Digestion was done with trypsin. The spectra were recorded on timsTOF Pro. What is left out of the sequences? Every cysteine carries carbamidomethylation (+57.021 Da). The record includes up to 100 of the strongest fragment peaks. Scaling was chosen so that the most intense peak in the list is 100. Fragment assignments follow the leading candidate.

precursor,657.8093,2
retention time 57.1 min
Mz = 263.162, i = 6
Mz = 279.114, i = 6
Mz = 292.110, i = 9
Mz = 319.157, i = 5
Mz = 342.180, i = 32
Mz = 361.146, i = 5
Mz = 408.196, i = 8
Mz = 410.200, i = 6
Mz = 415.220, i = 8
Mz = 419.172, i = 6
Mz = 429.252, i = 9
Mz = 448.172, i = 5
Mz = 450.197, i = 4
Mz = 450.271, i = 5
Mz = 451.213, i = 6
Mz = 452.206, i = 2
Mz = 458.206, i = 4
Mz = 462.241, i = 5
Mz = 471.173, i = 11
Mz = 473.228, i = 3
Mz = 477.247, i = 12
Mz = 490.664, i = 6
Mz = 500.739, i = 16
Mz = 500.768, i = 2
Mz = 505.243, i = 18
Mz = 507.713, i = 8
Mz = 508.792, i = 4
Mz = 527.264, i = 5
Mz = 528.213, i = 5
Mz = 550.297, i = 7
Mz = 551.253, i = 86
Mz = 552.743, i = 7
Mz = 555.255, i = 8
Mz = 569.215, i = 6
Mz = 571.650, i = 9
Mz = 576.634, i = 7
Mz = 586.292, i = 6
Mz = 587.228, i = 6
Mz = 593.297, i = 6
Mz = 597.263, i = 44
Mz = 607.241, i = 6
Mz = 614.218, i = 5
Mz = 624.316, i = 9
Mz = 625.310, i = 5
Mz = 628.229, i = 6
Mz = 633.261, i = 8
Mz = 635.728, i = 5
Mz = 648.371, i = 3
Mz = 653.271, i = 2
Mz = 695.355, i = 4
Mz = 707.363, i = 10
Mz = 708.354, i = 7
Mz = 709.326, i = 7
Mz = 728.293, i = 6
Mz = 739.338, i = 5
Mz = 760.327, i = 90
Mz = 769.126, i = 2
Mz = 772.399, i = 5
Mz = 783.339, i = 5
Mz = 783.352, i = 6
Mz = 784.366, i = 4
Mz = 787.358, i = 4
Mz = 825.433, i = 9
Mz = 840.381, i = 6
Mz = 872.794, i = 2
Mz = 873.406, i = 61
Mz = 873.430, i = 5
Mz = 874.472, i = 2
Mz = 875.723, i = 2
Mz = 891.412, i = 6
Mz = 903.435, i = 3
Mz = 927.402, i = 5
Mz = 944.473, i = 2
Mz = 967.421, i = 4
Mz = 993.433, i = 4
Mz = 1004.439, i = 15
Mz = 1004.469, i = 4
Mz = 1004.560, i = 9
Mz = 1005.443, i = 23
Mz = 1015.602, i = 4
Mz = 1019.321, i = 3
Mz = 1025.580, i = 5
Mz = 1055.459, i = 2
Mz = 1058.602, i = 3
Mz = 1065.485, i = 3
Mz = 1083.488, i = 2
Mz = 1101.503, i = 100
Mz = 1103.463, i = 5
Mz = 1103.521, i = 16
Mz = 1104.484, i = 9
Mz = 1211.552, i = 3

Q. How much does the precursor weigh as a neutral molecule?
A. By the relation M = (m/z − 1.00728) × 2, M is 1313.604 Da.

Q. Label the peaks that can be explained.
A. internal-FM at 279.114; y(3) at 319.157; internal-PML at 342.180; y(4) at 450.197; internal-PMLY at 505.243; y(9)²⁺ at 551.253; internal-MLYF at 555.255; y(5) at 597.263; y(6) at 760.327; internal-PMLYFM at 783.352; y(7) at 873.406; y(8) at 1004.439; y(9)-H2O at 1083.488; y(9) at 1101.503

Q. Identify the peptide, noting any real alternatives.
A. NVPMLYFMGDK, 99%

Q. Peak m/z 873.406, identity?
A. At m/z 873.406 the ion is y(7), which denotes the last 7 residues (LYFMGDK), charge 1+.

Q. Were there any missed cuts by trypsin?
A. Missed cleavages: none.